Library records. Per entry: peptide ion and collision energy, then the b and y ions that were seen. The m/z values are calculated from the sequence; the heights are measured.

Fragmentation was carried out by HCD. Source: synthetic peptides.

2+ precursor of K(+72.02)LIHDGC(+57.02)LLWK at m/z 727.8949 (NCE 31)
[147.113]=100 = y1+
[314.207]=50 = b2+
[333.192]=40 = y2+
[388.710]=23 = y6++
[427.292]=19 = b3+
[446.276]=2 = y3+
[559.360]=4 = y4+
[564.350]=8 = b4+
[679.377]=4 = b5+
[776.412]=5 = y6+
[891.439]=1 = y7+
[1009.514]=1 = b8+
[1141.582]=2 = y9+

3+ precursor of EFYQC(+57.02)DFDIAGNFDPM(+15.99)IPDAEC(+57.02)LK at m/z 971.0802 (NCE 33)
[147.113]=54 = y1+
[260.197]=33 = y2+
[277.118]=100 = b2+
[440.182]=20 = b3+
[568.240]=17 = b4+
[620.307]=28 = y5+

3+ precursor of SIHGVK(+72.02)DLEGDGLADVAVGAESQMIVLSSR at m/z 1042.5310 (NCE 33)
[175.119]=22 = y1+
[201.123]=11 = b2+
[262.151]=8 = y2+
[338.182]=4 = b3+
[349.183]=27 = y3+
[395.204]=5 = b4+
[461.753]=2 = b8++
[462.267]=28 = y4+
[494.272]=12 = b5+
[526.275]=3 = b9++
[561.336]=32 = y5+
[612.299]=4 = b11++
[640.810]=24 = b12++
[674.420]=16 = y6+
[694.388]=13 = b6+
[697.352]=11 = b13++
[732.870]=6 = b14++
[790.384]=20 = b15++
[805.460]=19 = y7+
[809.415]=17 = b7+
[839.918]=3 = b16++
[875.436]=5 = b17++
[922.499]=18 = b8+
[923.491]=8 = y18++
[933.519]=12 = y8+
[1020.551]=40 = y9+
[1051.542]=22 = b9+
[1053.521]=5 = b21++
[1108.563]=6 = b10+
[1149.593]=33 = y10+
[1220.630]=27 = y11+
[1223.590]=16 = b11+
[1277.652]=100 = y12+
[1280.612]=26 = b12+
[1376.720]=28 = y13+
[1393.696]=10 = b13+
[1394.705]=4 = y27++
[1447.757]=27 = y14+
[1464.733]=4 = b14+
[1546.826]=6 = y15+
[1579.760]=14 = b15+
[1661.853]=4 = y16+
[1678.828]=3 = b16+
[1749.865]=7 = b17+
[1848.934]=4 = b18+

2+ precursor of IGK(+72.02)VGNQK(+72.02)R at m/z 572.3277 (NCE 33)
[171.113]=4 = b2+
[175.119]=7 = y1+
[371.229]=56 = b3+
[375.235]=5 = y2+
[385.214]=1 = b7++
[387.217]=1 = y6++
[470.297]=3 = b4+
[487.275]=5 = y7++
[503.294]=5 = y3+
[515.786]=2 = y8++
[527.319]=1 = b5+
[617.337]=9 = y4+
[641.362]=1 = b6+
[674.358]=100 = y5+
[769.420]=1 = b7+
[773.426]=74 = y6+
[973.543]=8 = y7+
[1030.564]=37 = y8+

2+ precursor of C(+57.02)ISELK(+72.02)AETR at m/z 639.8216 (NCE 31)
[175.119]=27 = y1+
[276.167]=14 = y2+
[338.685]=1 = y5++
[395.227]=4 = y6++
[405.209]=5 = y3+
[476.246]=15 = y4+
[552.766]=5 = b9++
[603.281]=1 = b5+
[676.362]=23 = y5+
[789.446]=20 = y6+
[874.434]=1 = b7+
[918.489]=14 = y7+
[1003.477]=1 = b8+
[1005.521]=100 = y8+
[1118.605]=4 = y9+